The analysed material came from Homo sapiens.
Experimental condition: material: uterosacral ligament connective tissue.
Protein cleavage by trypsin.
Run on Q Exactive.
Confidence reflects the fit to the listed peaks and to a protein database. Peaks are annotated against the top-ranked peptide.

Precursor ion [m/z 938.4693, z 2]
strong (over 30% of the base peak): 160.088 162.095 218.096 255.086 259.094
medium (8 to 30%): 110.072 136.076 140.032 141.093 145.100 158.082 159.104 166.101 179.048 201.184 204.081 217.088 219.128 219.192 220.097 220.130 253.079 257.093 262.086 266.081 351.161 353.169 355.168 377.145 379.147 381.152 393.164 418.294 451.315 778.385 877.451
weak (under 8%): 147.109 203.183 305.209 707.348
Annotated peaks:
707.348,b4
778.385,b5 +A
877.451,b6 +V
136.076,immonium Y
Ranked matches:
1. (+304.21)-DTDAAVGDNIGYITF | 50%
Measured neutral mass: 1874.924 Da